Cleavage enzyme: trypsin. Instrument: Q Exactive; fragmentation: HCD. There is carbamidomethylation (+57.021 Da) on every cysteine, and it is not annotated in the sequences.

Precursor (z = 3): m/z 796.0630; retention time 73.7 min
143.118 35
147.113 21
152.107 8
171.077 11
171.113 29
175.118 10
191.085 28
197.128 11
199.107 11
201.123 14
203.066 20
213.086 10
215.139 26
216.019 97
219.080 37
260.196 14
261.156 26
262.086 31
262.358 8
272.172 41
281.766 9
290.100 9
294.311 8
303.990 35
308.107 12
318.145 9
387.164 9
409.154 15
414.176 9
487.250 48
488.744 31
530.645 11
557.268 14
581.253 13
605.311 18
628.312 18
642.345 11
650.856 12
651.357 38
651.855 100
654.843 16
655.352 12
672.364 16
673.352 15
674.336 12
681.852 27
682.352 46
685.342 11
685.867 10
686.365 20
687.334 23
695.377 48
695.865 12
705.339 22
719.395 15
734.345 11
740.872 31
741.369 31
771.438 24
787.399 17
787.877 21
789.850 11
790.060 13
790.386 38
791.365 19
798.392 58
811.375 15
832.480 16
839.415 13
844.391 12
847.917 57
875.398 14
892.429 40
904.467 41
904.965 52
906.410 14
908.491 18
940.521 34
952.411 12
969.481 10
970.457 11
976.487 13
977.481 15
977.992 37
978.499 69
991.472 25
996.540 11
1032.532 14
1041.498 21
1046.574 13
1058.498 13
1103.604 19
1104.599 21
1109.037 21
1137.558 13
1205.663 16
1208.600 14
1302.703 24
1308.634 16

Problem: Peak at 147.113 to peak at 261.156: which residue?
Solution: gap=114.043; residue=asparagine (N); residue mass=114.043

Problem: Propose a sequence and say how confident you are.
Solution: GITCFLVDGDTEGLHVGKPENK (almost certain)

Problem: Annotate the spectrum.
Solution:
978.499 y18++ isotope
798.392 y15++
847.917 y16++
904.965 y17++ isotope
487.250 y4
904.467 y17++
790.386 precursor-NH3+++
977.992 y18++
143.118 a2
741.369 y14++ isotope
740.872 y14++
171.113 b2
261.156 y2
771.438 y7
147.113 y1
908.491 y8
654.843 y12++
672.364 y6
409.154 internal TCF
839.415 y16-NH3++
790.060 precursor-H2O+++
655.352 y6-NH3
674.336 b6-H2O
969.481 y18-NH3++
414.176 b4-H2O

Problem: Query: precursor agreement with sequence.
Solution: By calculation the m/z is 796.0618, which means an error of +1.6 ppm.

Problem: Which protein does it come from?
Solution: Short/branched chain specific acyl-CoA dehydrogenase, mitochondrial (ACADSB, Q5EAD4), residues 231 to 252.

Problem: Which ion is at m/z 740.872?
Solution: m/z 740.872 corresponds to y14++, i.e. the last 14 residues (GDTEGLHVGKPENK), charge 2+.

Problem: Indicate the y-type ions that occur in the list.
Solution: y1, y2, y4, y6, y7, y8, y12, y14, y15, y16, y17 and y18.